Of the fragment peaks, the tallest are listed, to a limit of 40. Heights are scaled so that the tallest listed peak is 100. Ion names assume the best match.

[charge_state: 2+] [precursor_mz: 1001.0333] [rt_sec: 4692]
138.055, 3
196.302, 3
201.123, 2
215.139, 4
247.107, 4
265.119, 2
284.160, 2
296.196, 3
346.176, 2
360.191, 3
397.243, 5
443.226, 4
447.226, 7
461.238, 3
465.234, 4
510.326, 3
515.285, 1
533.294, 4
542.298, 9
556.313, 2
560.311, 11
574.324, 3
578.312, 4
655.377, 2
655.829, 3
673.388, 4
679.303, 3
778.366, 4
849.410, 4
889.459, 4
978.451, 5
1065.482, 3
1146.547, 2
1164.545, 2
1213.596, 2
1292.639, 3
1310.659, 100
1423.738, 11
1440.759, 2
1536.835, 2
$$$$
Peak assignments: 533.294 y5 | 889.459 y9 | 1213.596 y13 | 1310.659 y14 +P | 655.829 y14^2 | 1423.738 y15 +I | 1536.835 y16 +L | 265.119 b2 +YT | 465.234 b4 +VT | 578.312 b5 +L | 515.285 y5-H2O | 1292.639 y14-H2O | 247.107 b2-H2O | 346.176 b3-H2O | 447.226 b4-H2O | 560.311 b5-H2O | 673.388 b6-H2O | 201.123 internal-TV | 215.139 internal-TL
Candidate sequences:
- YTVTLIPGD[Dehydrated]GIGAEVAESVK, 0.35
- something unlisted, 0.65
Observed mass: 2000.052 Da

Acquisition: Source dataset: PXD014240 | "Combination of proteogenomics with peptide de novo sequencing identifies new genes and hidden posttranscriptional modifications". Organism: Sordaria macrospora. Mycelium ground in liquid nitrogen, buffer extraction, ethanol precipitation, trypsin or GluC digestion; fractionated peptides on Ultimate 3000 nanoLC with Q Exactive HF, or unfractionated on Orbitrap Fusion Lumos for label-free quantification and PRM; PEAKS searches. Experimental condition: strain: R19027 (wild type); genotype: wild type; genome: PRJNA391581; material: mycelium; time: 7 days; medium: BMM liquid medium; method: trypsin digestion, pH 8. Cleaved with trypsin.